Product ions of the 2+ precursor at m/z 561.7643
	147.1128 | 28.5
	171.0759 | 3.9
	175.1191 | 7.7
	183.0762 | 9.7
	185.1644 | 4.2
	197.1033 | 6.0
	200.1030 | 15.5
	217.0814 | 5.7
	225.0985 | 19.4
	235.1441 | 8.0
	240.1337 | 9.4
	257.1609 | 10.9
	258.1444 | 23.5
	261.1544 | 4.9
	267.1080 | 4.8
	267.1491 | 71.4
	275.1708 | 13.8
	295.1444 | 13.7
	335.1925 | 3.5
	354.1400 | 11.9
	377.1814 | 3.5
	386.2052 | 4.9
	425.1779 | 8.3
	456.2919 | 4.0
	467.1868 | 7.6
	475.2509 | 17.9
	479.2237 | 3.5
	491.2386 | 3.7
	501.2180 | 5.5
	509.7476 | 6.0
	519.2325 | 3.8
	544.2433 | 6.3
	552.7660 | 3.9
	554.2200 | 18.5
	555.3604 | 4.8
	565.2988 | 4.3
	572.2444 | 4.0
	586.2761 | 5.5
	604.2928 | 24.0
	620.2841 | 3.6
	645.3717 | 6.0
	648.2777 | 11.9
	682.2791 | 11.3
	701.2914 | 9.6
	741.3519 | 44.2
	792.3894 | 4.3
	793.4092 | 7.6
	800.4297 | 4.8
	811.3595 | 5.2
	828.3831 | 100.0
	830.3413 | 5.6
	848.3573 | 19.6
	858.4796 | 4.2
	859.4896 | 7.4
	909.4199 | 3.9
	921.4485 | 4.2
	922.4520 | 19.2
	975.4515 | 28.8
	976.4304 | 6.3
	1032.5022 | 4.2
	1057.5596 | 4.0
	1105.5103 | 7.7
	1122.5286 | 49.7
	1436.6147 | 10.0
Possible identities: {"FFSHEAEQK": "almost certain"}
Mods: none; Formula: C51H71N13O16; Theoretical neutral mass: 1121.5142 Da; Mass error: -0.1 ppm; Protein match: Large ribosomal subunit protein uL15 (rpl-27a, Q9BKU5); Position in protein: 125-133; Observed mass: 1121.514 Da; Order not fixed by the main ion series: A6-E7
Peak annotations:
	147.1128 | 28.5 <y1>
	171.0759 | 3.9 <none>
	175.1191 | 7.7 <none>
	183.0762 | 9.7 <none>
	185.1644 | 4.2 <none>
	197.1033 | 6.0 <int. SH-CO>
	200.1030 | 15.5 <none>
	217.0814 | 5.7 <none>
	225.0985 | 19.4 <int. SH>
	235.1441 | 8.0 <none>
	240.1337 | 9.4 <none>
	257.1609 | 10.9 <y2-H2O>
	258.1444 | 23.5 <y2-NH3>
	261.1544 | 4.9 <none>
	267.1080 | 4.8 <int. HE>
	267.1491 | 71.4 <a2>
	275.1708 | 13.8 <y2>
	295.1444 | 13.7 <b2>
	335.1925 | 3.5 <none>
	354.1400 | 11.9 <int. SHE>
	377.1814 | 3.5 <none>
	386.2052 | 4.9 <y3-H2O>
	425.1779 | 8.3 <int. SHEA>
	456.2919 | 4.0 <none>
	467.1868 | 7.6 <int. HEAE>
	475.2509 | 17.9 <y4>
	479.2237 | 3.5 <y8-H2O++>
	491.2386 | 3.7 <a4>
	501.2180 | 5.5 <none>
	509.7476 | 6.0 <none>
	519.2325 | 3.8 <b4>
	544.2433 | 6.3 <none>
	552.7660 | 3.9 <none>
	554.2200 | 18.5 <none>
	555.3604 | 4.8 <none>
	565.2988 | 4.3 <none>
	572.2444 | 4.0 <none>
	586.2761 | 5.5 <none>
	604.2928 | 24.0 <y5>
	620.2841 | 3.6 <a5>
	645.3717 | 6.0 <none>
	648.2777 | 11.9 <b5>
	682.2791 | 11.3 <none>
	701.2914 | 9.6 <none>
	741.3519 | 44.2 <y6>
	792.3894 | 4.3 <none>
	793.4092 | 7.6 <none>
	800.4297 | 4.8 <none>
	811.3595 | 5.2 <y7-NH3>
	828.3831 | 100.0 <y7>
	830.3413 | 5.6 <b7-H2O>
	848.3573 | 19.6 <b7>
	858.4796 | 4.2 <none>
	859.4896 | 7.4 <none>
	909.4199 | 3.9 <none>
	921.4485 | 4.2 <none>
	922.4520 | 19.2 <none>
	975.4515 | 28.8 <y8>
	976.4304 | 6.3 <none>
	1032.5022 | 4.2 <none>
	1057.5596 | 4.0 <none>
	1105.5103 | 7.7 <none>
	1122.5286 | 49.7 <none>
	1436.6147 | 10.0 <none>

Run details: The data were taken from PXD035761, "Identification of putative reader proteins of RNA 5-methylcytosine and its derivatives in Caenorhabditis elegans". Taxonomy: Caenorhabditis elegans. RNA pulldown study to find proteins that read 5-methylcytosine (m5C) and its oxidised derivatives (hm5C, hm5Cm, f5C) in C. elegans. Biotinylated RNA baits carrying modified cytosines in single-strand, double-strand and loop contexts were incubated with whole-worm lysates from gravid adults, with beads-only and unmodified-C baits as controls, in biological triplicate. Sample conditions: material: whole worm lysate, RNA bait pulldown; time: gravid adult; medium: NGM plates with E. coli HB101. Proteolysis: trypsin. The peptides were measured on Q Exactive. Where isotope peaks gave a fragment's charge, it was converted to its singly charged m/z.